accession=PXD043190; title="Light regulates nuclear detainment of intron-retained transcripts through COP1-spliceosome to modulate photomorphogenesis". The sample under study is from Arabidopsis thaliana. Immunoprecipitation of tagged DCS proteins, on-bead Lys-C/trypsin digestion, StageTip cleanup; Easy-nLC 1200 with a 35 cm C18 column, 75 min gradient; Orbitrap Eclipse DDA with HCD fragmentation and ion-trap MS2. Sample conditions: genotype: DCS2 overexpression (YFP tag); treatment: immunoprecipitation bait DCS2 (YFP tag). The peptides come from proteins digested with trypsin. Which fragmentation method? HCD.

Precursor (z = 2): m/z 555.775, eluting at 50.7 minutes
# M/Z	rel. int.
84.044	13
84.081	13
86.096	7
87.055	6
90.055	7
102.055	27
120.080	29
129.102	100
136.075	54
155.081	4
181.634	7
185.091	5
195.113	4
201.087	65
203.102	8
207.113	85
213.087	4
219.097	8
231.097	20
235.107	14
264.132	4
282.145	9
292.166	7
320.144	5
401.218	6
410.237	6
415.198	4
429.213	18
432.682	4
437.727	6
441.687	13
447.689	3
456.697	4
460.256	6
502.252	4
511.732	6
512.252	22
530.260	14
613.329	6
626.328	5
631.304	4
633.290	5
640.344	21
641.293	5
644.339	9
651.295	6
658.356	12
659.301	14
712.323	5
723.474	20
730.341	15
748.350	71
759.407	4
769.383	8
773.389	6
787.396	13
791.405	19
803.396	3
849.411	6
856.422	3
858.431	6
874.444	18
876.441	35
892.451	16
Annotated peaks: 90.055 [y1 +A], 219.097 [y2 +E], 320.144 [y3 +T], 651.295 [y6 +PSF], 748.350 [y7 +P], 876.441 [y8 +K], 235.107 [b2 +AY], 460.256 [b4 +KP], 644.339 [b6 +PS], 791.405 [b7 +F], 892.451 [b8 +T], 201.087 [y2-H2O], 633.290 [y6-H2O], 730.341 [y7-H2O], 858.431 [y8-H2O], 626.328 [b6-H2O], 773.389 [b7-H2O], 874.444 [b8-H2O], 437.727 [b8-H2O^2+], 502.252 [b9-H2O^2+], 207.113 [a2], 185.091 [int(PS)], 195.113 [int(PP)], 203.102 [int(TE-CO)], 213.087 [int(TE-H2O)], 231.097 [int(TE)], 264.132 [int(PPS-H2O)], 282.145 [int(PPS)], 292.166 [int(YK)], 410.237 [int(KPPS)], 429.213 [int(PPSF)], 530.260 [int(PPSFT)], 659.301 [int(PPSFTE)], 84.044 [E-H2O immonium], 84.081 [K-NH3 immonium], 102.055 [E immonium], 120.080 [F immonium], 136.075 [Y immonium]
Matches:
  AYKPPSFTEA: 99%
Calculated mass: 1109.5393 Da; Intensity explained: 69%; Backbone bonds with an ion: 7 of 9; Neutral mass: 1109.535 Da; Specificity: one end was not made by the enzyme; Order taken from the database: A1-Y2, P5-S6